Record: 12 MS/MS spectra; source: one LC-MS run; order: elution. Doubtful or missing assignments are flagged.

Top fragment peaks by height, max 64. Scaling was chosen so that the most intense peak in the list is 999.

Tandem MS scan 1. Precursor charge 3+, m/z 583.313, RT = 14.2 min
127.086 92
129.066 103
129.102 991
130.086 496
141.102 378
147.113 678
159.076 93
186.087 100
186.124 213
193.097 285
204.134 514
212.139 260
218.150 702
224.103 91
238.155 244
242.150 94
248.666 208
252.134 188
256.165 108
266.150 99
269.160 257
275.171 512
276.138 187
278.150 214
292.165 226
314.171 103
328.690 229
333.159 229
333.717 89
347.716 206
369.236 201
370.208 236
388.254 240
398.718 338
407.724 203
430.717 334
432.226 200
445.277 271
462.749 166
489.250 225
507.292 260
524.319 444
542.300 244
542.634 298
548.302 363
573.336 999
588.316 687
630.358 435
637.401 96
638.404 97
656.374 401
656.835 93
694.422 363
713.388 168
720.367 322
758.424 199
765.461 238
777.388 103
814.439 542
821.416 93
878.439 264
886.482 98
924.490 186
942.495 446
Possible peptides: none found

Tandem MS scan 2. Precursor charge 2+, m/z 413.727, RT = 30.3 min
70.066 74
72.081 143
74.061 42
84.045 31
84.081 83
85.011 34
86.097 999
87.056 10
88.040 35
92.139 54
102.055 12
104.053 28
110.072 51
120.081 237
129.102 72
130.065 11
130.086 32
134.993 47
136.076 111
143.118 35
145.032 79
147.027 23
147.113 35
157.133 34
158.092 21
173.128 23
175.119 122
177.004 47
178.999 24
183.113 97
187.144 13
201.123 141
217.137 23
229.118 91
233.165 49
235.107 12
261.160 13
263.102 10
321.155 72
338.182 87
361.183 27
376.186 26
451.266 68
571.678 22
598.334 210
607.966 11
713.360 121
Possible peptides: no peptide assigned

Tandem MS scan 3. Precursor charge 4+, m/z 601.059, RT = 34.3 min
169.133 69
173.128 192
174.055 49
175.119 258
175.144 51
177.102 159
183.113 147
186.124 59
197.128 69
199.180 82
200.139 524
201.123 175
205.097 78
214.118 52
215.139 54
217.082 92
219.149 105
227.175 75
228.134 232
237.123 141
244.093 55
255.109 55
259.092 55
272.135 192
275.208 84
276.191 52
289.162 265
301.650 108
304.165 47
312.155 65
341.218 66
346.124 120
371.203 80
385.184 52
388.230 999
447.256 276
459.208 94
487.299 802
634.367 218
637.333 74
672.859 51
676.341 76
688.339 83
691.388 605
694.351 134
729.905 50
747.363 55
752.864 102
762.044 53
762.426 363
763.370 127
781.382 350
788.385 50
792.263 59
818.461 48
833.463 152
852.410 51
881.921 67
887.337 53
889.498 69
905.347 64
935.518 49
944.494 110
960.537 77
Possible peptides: not identified

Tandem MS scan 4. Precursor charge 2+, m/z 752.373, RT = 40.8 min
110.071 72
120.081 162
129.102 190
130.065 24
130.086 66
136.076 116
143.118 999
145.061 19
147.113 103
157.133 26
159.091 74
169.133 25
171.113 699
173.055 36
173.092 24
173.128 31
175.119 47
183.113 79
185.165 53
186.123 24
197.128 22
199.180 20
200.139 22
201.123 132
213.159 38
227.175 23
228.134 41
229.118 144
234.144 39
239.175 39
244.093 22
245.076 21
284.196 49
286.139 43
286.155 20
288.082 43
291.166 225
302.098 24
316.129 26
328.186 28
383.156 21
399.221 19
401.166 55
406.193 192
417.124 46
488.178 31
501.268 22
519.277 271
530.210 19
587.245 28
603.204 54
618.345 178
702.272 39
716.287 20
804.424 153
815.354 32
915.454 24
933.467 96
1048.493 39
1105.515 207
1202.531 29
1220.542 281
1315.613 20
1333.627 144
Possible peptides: unknown

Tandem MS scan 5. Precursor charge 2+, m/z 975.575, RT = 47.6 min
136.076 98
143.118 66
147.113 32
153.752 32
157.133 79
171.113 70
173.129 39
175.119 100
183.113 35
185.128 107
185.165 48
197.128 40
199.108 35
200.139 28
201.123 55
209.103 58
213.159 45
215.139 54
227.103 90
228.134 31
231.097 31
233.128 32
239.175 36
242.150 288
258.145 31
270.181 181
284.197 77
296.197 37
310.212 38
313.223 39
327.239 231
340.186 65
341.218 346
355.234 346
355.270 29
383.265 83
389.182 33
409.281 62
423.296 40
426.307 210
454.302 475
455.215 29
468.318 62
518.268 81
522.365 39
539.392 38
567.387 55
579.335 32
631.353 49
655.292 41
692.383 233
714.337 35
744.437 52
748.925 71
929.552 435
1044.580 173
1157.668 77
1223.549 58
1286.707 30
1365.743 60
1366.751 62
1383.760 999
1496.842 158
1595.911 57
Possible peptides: no confident match

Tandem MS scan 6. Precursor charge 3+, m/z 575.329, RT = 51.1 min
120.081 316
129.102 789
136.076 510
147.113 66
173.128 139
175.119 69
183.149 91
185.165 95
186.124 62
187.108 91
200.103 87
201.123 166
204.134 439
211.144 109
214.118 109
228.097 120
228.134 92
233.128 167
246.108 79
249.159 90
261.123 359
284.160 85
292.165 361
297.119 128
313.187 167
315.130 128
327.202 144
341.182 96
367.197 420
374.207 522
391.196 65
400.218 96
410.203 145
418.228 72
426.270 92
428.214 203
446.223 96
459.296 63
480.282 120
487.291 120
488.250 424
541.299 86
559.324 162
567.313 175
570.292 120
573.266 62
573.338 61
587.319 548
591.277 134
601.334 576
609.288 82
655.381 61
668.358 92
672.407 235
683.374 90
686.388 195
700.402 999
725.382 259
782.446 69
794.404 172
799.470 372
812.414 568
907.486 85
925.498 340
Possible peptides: unassigned

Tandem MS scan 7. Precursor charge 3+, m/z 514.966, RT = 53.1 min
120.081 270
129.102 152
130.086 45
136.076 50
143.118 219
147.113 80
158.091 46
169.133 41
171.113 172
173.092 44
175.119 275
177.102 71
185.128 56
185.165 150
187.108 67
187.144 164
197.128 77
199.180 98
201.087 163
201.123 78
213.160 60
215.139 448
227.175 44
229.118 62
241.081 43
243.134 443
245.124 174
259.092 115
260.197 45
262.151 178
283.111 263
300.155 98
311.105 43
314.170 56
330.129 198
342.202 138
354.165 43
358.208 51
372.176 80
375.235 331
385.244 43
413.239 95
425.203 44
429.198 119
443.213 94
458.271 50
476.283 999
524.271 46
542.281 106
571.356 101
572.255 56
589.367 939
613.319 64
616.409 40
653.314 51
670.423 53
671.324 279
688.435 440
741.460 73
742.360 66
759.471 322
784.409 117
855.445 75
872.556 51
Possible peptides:
- LEVAEEIAVLTISR - 90%
Theoretical neutral mass: 1541.8665 Da
Ions assigned: internal VA-CO (143.12); y1-NH3 (158.09); internal VA (171.11); internal AE-CO (173.09); y1 (175.12); internal IA (185.13); internal VL-CO (185.17); internal AE (201.09); internal IS (201.12); internal VL (213.16); a2 (215.14); internal EV (229.12); internal EE-H2O (241.08); b2 (243.13); y2-NH3 (245.12); internal EE (259.09); y2 (262.15); internal EVA (300.16); internal EIA (314.17); internal AEE (330.13); b3 (342.20); internal EEI-H2O (354.17); y3-NH3 (358.21); internal EEI (372.18); y3 (375.24); a4 (385.24); b4 (413.24); internal EVAE (429.20); internal AEEI (443.21); y4-H2O (458.27); y4 (476.28); b5-H2O (524.27); b5 (542.28); y5-H2O (571.36); y5 (589.37); b6-H2O (653.31); y6-H2O (670.42); b6 (671.32); y6 (688.44); y7-H2O (741.46); y7 (759.47); b7 (784.41); b8 (855.45); y8 (872.56)

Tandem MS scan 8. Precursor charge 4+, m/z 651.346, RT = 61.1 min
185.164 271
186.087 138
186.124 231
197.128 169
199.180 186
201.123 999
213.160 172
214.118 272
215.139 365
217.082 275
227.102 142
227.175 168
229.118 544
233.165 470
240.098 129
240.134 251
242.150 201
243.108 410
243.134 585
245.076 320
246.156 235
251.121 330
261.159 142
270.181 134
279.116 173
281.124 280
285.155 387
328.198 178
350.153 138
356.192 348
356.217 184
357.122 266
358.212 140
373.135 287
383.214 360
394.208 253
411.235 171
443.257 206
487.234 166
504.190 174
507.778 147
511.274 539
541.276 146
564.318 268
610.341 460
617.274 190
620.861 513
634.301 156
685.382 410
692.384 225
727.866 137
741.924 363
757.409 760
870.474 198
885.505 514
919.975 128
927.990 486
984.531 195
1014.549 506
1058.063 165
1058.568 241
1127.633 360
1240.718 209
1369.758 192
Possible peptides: unknown

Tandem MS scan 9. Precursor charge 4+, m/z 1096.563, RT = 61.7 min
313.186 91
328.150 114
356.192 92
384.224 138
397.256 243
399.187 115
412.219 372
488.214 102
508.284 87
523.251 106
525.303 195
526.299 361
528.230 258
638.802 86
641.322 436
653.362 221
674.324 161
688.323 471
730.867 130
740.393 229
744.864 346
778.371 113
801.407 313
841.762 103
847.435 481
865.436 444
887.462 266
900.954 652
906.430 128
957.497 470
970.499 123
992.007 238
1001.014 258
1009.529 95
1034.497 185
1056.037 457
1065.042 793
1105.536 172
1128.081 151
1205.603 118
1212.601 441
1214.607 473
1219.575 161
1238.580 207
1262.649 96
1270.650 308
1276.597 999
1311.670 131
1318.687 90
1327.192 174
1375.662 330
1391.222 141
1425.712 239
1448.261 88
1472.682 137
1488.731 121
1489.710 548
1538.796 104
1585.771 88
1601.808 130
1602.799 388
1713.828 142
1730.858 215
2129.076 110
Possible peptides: unidentified

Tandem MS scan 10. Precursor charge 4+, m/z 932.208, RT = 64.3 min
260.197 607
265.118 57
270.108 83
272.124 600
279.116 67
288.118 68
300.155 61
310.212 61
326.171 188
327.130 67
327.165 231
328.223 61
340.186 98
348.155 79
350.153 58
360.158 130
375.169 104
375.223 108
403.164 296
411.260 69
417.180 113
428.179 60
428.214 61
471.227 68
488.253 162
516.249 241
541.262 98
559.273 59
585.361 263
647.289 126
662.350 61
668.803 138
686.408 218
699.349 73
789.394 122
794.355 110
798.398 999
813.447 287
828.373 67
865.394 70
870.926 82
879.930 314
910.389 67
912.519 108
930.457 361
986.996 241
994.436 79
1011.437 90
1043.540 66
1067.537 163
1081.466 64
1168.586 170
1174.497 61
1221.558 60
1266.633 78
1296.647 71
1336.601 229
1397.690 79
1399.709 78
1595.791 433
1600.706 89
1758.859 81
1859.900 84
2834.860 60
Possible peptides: no reliable match

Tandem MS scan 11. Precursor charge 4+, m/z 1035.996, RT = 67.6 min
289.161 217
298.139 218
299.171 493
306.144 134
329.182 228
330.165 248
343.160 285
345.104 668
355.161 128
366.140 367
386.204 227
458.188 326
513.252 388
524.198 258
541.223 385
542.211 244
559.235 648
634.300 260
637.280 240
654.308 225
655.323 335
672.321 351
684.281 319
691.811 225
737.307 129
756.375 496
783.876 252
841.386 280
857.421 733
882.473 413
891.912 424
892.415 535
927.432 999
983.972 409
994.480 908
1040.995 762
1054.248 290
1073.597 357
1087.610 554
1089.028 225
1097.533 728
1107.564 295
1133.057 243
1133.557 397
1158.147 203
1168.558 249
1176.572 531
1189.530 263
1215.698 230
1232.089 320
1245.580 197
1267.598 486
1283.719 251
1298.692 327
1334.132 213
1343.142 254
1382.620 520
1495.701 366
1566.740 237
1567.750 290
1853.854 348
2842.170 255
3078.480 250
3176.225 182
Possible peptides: no peptide assigned

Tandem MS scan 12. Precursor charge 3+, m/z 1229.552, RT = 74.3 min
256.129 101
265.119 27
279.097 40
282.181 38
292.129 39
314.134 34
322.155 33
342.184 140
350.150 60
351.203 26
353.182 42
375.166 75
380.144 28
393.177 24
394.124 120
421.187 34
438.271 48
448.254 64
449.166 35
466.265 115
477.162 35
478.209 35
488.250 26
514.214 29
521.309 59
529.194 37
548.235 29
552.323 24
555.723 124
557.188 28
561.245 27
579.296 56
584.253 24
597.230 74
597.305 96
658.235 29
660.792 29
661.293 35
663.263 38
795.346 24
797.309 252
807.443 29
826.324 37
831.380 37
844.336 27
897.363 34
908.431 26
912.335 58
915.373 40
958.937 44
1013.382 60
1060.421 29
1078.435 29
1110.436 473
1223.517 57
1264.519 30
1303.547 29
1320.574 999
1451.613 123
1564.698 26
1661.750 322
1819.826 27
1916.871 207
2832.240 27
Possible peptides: no confident match

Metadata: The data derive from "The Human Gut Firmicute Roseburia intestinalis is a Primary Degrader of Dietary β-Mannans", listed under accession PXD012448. Species sampled: Roseburia intestinalis L1-82. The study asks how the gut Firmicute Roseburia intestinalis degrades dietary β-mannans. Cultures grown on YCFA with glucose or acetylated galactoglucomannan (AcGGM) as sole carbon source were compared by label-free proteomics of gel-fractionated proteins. The protein sample was treated with trypsin for digestion. MS2 spectra: HCD, acquired on Q Exactive.